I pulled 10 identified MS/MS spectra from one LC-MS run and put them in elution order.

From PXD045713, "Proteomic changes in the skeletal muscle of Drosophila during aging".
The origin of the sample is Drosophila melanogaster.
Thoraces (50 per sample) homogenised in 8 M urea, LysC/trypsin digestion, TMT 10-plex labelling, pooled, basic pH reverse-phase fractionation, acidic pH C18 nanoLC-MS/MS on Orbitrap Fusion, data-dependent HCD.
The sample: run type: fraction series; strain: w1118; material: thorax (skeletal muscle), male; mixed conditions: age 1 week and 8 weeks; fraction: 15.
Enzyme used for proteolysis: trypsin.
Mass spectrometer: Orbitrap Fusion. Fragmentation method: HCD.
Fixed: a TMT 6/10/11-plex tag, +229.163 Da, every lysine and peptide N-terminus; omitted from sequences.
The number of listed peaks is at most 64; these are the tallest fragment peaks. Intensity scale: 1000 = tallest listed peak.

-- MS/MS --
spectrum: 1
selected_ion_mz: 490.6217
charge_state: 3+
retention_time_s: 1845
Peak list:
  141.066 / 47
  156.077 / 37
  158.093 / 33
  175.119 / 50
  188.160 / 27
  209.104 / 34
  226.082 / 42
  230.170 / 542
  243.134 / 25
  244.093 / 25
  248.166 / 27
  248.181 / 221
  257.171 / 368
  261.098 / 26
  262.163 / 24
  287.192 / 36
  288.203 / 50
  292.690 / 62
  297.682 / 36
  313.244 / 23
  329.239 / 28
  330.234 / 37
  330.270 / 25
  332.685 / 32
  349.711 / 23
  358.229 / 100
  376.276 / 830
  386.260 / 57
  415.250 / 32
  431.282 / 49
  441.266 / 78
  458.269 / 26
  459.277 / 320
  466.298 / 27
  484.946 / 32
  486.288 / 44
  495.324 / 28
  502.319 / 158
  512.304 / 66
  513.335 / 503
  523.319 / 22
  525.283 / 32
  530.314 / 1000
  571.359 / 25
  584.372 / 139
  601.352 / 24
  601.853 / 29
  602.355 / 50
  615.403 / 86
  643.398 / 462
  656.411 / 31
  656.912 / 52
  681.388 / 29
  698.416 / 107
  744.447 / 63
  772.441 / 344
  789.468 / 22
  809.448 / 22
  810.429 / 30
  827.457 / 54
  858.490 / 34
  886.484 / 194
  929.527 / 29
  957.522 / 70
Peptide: GATALENAHK (very strong)
PTMs: only the fixed ones
Observed mass: 1468.843 Da
Matched peaks: 530.314: b4, 376.276: y1, 230.170: intact tag, 513.335: y2, 643.398: b5, 257.171: y2(2+), 772.441: b6, 459.277: b3, 886.484: b7, 502.319: a4, 584.372: y3, 698.416: y4, 358.229: b2, 615.403: a5, 441.266: b3-H2O, 957.522: b8, 512.304: b4-H2O, 744.447: a6, 292.690: y3(2+), 827.457: y5, 431.282: a3, 226.082: EN-H2O internal, 330.234: a2, 287.192: b1, 858.490: a7, 209.104: AH internal, 484.946: precursor-NH3(3+), 810.429: y5-NH3, 681.388: y4-NH3, 929.527: a8, 495.324: y2-H2O, 243.134: LE internal, 244.093: EN internal, 349.711: y4(2+), 809.448: y5-H2O

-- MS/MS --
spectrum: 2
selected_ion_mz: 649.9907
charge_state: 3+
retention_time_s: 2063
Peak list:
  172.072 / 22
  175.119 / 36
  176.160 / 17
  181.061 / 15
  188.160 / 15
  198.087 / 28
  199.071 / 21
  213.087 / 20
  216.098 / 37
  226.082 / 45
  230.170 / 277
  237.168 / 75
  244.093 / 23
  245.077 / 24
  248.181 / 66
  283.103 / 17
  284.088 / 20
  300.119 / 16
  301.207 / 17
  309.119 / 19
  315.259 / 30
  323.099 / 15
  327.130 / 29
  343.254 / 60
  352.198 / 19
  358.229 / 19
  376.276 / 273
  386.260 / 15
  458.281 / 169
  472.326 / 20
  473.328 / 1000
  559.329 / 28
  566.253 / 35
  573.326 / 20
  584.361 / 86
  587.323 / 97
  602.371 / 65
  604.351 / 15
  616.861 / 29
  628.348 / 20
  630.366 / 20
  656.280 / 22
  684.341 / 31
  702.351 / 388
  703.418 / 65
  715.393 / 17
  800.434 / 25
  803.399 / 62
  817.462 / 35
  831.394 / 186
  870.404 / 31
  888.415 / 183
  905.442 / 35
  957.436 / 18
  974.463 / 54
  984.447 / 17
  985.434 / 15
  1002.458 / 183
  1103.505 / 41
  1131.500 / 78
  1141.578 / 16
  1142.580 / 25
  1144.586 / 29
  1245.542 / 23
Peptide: LDEDEGNENTEPK (very strong)
PTMs: only the fixed ones
Observed mass: 1946.950 Da
Matched peaks: 473.328: y2, 702.351: b4, 230.170: intact tag, 376.276: y1, 831.394: b5, 888.415: b6, 1002.458: b7, 458.281: b2, 587.323: b3, 584.361: y3-H2O, 1131.500: b8, 237.168: y2(2+), 602.371: y3, 703.418: y4, 803.399: a5, 343.254: b1, 974.463: a7, 226.082: NE-H2O internal, 1103.505: a8, 216.098: NT internal, 817.462: y5, 684.341: b4-H2O, 870.404: b6-H2O, 315.259: a1, 559.329: a3, 198.087: NT-H2O internal, 800.434: y5-NH3, 245.077: DE internal, 244.093: NE internal, 1245.542: b9, 172.072: GN internal, 984.447: b7-H2O, 985.434: b7-NH3

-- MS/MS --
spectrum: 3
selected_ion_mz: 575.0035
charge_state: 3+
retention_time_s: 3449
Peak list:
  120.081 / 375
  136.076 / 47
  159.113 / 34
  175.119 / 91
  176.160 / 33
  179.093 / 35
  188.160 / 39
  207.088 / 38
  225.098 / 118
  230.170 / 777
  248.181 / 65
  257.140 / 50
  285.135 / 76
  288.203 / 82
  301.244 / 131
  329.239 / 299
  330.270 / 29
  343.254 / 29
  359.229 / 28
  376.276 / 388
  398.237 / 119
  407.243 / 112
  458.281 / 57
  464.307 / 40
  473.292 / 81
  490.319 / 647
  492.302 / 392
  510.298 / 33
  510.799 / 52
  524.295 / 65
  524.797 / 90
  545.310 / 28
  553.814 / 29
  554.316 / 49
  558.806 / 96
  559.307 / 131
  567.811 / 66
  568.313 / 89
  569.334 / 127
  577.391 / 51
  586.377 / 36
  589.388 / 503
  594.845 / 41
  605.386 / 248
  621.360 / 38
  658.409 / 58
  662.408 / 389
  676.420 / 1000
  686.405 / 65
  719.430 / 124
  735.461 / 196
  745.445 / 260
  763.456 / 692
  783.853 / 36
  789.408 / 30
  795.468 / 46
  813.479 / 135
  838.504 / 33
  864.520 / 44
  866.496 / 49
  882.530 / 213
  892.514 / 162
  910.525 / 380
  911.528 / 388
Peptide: VYIGTFHSVNK (very strong)
PTMs: only the fixed ones
Source protein: LD40450p (Dmel\CG11309, Q9VP51)
Residues: 215-225
Observed mass: 1721.989 Da
Matched peaks: 676.420: y4, 230.170: intact tag, 763.456: b5, 490.319: y2, 589.388: y3, 492.302: b2, 662.408: b4, 376.276: y1, 911.528: b6 13C, 910.525: b6, 120.081: Imm-F, 329.239: b1, 745.445: b5-H2O, 605.386: b3, 882.530: a6, 735.461: a5, 892.514: b6-H2O, 813.479: y5, 301.244: a1, 559.307: b8-H2O(2+) 13C, 398.237: y5-H2O(2+), 225.098: HS internal, 407.243: y5(2+), 558.806: b8-H2O(2+), 568.313: b8(2+) 13C, 473.292: y2-NH3, 285.135: FH internal, 567.811: b8(2+), 524.295: b7(2+), 658.409: y4-H2O, 577.391: a3, 257.140: FH-CO internal, 136.076: Imm-Y, 795.468: y5-H2O, 464.307: a2, 207.088: HS-H2O internal

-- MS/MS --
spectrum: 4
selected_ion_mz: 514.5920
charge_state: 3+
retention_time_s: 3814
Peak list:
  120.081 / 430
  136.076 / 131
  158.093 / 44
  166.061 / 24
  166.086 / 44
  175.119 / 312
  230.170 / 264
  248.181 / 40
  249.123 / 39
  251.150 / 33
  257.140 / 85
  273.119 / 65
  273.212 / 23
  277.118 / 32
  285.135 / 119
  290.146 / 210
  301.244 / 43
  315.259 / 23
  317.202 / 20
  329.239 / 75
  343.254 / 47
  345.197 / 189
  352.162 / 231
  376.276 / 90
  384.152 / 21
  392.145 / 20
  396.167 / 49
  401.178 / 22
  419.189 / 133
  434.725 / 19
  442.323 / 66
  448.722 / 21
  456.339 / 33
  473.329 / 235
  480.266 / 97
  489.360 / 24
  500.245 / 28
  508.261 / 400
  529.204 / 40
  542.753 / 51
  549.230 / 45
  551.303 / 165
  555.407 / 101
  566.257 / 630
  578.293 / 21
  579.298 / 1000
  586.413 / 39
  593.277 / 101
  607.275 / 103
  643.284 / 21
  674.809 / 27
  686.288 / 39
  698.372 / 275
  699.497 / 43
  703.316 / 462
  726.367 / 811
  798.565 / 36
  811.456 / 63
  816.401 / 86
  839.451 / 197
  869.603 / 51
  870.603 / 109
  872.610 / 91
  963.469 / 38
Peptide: DYAFIHFEDR (very strong)
PTMs: only the fixed ones
Observed mass: 1540.754 Da
Matched peaks: 579.298: b3, 726.367: b4, 566.257: y4, 703.316: y5, 120.081: Imm-F, 508.261: b2, 175.119: y1, 698.372: a4, 230.170: intact tag, 352.162: y5(2+), 290.146: y2, 839.451: b5, 345.197: b1, 551.303: a3, 419.189: y3, 136.076: Imm-Y, 285.135: HF internal, 480.266: a2, 816.401: y6, 257.140: HF-CO internal, 273.119: y2-NH3, 811.456: a5, 549.230: y4-NH3, 158.093: y1-NH3, 529.204: HFED internal, 686.288: y5-NH3, 249.123: FE-CO internal, 963.469: y7, 251.150: IH internal, 277.118: FE internal, 401.178: y3-H2O, 317.202: a1, 392.145: FED internal

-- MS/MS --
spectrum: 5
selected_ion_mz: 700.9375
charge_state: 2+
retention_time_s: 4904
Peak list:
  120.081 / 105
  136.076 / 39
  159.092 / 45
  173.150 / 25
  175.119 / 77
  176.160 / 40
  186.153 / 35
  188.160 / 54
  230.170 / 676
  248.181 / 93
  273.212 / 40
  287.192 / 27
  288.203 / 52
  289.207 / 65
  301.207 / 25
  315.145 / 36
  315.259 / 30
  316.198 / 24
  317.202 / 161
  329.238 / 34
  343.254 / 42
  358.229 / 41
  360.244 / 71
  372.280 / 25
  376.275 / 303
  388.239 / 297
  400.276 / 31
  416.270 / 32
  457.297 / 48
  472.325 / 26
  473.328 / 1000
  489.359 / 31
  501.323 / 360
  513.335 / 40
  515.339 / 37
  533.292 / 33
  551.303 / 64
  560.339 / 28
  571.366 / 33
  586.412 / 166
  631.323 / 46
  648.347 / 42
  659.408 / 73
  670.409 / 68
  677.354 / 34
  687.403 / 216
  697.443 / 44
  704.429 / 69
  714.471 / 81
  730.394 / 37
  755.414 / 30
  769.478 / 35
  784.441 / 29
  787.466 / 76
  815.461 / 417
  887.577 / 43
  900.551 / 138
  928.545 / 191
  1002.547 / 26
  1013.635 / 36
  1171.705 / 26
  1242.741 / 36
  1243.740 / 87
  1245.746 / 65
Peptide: SALWQLPK (very strong)
PTMs: only the fixed ones
Source protein: Protein GDAP2 homolog (Gdap2, Q7JUR6)
Residues: 244-251
Observed mass: 1399.860 Da
Matched peaks: 473.328: y2, 230.170: intact tag, 815.461: b5, 501.323: b3, 376.275: y1, 388.239: b2, 687.403: b4, 928.545: b6, 586.412: y3, 317.202: b1, 900.551: y5, 714.471: y4, 787.466: a5, 659.408: a4, 360.244: a2, 289.207: a1, 159.092: Imm-W, 697.443: y4-NH3, 315.145: WQ internal, 1013.635: y6

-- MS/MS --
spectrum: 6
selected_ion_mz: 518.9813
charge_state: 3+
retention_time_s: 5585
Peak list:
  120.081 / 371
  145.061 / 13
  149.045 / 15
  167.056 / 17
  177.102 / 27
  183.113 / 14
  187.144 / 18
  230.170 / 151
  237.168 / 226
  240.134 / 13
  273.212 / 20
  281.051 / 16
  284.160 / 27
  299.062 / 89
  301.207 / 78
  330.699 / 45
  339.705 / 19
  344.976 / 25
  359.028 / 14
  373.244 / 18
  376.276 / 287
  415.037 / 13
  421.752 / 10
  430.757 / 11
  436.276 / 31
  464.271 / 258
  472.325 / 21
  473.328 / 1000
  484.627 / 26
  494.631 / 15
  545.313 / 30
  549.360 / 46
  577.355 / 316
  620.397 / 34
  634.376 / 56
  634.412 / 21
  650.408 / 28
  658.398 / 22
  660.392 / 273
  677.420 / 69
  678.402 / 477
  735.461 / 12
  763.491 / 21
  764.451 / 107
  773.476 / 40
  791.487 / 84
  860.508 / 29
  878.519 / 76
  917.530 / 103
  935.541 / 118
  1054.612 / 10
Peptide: AYITISGFPK (very strong)
PTMs: only the fixed ones
Source protein: Na[+]/H[+] hydrogen antiporter 2, isoform B (Nha2, A0A0B4K6G5)
Residues: 617-626
Observed mass: 1553.922 Da
Matched peaks: 473.328: y2, 678.402: b4, 120.081: Imm-F, 577.355: b3, 376.276: y1, 660.392: b4-H2O, 464.271: b2, 237.168: y2(2+), 230.170: intact tag, 935.541: b7, 764.451: y5, 917.530: b7-H2O, 791.487: b5, 301.207: b1, 878.519: b6, 677.420: y4, 549.360: a3, 330.699: y4-NH3(2+), 773.476: b5-H2O, 620.397: y3, 436.276: a2, 860.508: b6-H2O, 650.408: a4, 763.491: a5, 273.212: a1, 145.061: SG internal, 430.757: y6-NH3(2+)

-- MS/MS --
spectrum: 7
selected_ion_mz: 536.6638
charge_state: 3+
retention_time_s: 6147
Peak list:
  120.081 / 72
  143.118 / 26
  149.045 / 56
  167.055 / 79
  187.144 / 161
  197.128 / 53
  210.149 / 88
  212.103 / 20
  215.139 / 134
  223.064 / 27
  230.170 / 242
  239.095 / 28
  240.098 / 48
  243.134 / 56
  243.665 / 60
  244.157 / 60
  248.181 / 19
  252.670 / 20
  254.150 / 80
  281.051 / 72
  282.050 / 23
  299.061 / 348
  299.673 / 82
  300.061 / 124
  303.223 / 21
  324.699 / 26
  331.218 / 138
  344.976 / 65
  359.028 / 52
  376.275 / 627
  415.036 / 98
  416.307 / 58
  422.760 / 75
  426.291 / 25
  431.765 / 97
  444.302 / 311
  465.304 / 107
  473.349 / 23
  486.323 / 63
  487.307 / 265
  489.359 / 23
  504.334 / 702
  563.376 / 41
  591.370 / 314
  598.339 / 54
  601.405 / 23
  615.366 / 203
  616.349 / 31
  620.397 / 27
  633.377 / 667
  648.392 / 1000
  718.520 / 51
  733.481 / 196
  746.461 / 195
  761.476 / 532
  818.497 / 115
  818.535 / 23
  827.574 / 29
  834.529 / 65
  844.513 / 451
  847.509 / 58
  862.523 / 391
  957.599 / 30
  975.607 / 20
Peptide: TIFGLTLEQK (very strong)
PTMs: only the fixed ones
Observed mass: 1606.970 Da
Matched peaks: 648.392: b4, 504.334: y2, 633.377: y3, 376.275: y1, 761.476: b5, 844.513: b6-H2O, 862.523: b6, 591.370: b3, 444.302: b2, 487.307: y2-NH3, 230.170: intact tag, 615.366: y3-H2O, 733.481: a5, 746.461: y4, 187.144: LT-CO internal, 331.218: b1, 215.139: LT internal, 120.081: Imm-F, 834.529: a6, 486.323: y2-H2O, 244.157: y2-NH3(2+), 416.307: a2, 847.509: y5, 243.134: LE internal, 197.128: LT-H2O internal, 563.376: a3, 616.349: y3-NH3, 957.599: b7-H2O, 620.397: a4, 426.291: b2-H2O, 303.223: a1, 975.607: b7, 252.670: y2(2+)

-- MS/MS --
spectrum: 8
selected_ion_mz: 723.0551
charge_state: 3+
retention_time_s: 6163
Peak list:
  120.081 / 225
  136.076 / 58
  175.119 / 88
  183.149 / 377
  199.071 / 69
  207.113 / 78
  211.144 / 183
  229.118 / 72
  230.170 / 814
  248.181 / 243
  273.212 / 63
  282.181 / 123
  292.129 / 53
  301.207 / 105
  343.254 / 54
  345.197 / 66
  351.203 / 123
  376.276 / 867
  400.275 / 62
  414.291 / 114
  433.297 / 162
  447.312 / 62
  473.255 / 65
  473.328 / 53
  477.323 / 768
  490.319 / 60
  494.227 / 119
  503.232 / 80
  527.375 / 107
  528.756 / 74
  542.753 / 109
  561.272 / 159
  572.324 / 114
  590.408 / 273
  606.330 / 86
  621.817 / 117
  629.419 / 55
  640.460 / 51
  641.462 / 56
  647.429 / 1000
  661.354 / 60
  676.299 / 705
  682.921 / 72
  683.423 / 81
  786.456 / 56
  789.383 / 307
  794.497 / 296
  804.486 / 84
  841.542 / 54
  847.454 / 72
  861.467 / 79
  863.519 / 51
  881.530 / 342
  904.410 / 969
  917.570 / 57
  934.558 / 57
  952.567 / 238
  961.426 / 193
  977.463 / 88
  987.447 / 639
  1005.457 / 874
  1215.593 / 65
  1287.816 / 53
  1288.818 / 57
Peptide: DTDDLDTPIASFGLTK (very strong)
PTMs: only the fixed ones
Observed mass: 2166.143 Da
Matched peaks: 647.429: y4, 904.410: b6, 1005.457: b7, 376.276: y1, 230.170: intact tag, 477.323: y2, 676.299: b4, 987.447: b7-H2O, 183.149: PI-CO internal, 881.530: y6, 789.383: b5, 794.497: y5, 590.408: y3, 952.567: y7, 120.081: Imm-F, 211.144: PI internal, 561.272: b3, 282.181: PIA internal, 977.463: a7, 861.467: y14(2+), 229.118: DL internal, 345.197: b1, 1215.593: b9, 934.558: y7-H2O, 629.419: y4-H2O, 292.129: SFG internal, 863.519: y6-H2O

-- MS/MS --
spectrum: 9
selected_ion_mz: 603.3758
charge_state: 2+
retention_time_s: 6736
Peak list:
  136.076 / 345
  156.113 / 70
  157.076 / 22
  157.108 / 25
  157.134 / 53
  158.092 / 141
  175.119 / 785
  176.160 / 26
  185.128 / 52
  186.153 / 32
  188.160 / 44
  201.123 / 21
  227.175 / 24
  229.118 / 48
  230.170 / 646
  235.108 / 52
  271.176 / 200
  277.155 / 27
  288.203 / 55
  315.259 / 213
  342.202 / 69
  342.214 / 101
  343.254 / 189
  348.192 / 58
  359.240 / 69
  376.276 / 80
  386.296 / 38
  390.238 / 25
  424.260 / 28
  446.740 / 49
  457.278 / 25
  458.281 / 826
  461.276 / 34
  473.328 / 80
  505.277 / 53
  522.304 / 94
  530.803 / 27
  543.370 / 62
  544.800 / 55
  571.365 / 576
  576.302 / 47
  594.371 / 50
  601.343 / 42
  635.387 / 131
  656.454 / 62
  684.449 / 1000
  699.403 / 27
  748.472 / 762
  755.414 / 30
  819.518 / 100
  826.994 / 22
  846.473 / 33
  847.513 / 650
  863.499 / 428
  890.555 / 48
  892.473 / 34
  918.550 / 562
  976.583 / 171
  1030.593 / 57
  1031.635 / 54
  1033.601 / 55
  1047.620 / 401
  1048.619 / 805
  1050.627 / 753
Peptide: IDILYALR (very strong)
PTMs: only the fixed ones
Observed mass: 1204.737 Da
Matched peaks: 684.449: b4, 458.281: b2, 175.119: y1, 748.472: y6, 847.513: b5, 230.170: intact tag, 571.365: b3, 918.550: b6, 863.499: y7, 136.076: Imm-Y, 315.259: a1, 271.176: y2-NH3, 343.254: b1, 158.092: y1-NH3, 635.387: y5, 342.214: y3-NH3, 819.518: a5, 522.304: y4, 359.240: y3, 342.202: DIL internal, 543.370: a3, 656.454: a4, 348.192: LYA internal, 288.203: y2, 1031.635: b7, 157.134: AL-CO internal, 505.277: y4-NH3, 185.128: AL internal, 235.108: YA internal, 594.371: precursor-H2O(2+), 229.118: DI internal, 890.555: a6, 461.276: ILYA internal, 846.473: y7-NH3, 277.155: LY internal, 157.108: y1-H2O, 390.238: ILY internal, 227.175: IL internal, 201.123: DI-CO internal

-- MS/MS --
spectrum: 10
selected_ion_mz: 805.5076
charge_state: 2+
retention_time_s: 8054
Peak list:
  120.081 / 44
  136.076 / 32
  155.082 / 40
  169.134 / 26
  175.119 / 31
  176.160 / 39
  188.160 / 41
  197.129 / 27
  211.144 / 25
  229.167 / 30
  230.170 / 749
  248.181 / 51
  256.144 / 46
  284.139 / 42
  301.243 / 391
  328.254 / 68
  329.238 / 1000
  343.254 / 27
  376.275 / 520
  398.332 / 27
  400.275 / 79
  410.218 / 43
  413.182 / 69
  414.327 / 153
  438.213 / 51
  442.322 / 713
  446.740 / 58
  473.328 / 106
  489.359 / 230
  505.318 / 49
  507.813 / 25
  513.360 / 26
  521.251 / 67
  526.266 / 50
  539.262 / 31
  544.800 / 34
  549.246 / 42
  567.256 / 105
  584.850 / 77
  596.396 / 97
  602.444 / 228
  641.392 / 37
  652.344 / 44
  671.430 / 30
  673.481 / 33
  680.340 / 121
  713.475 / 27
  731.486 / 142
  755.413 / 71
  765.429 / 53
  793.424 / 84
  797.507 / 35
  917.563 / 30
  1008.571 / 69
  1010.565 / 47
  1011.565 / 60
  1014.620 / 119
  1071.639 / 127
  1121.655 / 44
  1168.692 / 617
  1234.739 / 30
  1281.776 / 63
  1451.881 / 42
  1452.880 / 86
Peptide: VIPGPWELIK (very strong)
PTMs: only the fixed ones
Source protein: Falten (fal, Q965E5)
Residues: 378-387
Observed mass: 1609.001 Da
Matched peaks: 329.238: b1, 230.170: intact tag, 442.322: b2, 1168.692: y8, 376.275: y1, 301.243: a1, 489.359: y2, 602.444: y3, 414.327: a2, 731.486: y4, 1071.639: y7, 680.340: PGPWEL internal, 1014.620: y6, 567.256: PGPWE internal, 596.396: b4, 584.850: y8(2+), 413.182: PWE internal, 1008.571: b7, 1281.776: y9, 438.213: PGPW internal, 526.266: PWEL internal, 256.144: PW-CO internal, 1121.655: b8, 284.139: PW internal, 155.082: PG internal, 641.392: y9(2+), 1234.739: b9, 917.563: y5, 713.475: y4-H2O, 507.813: y6(2+), 211.144: IP internal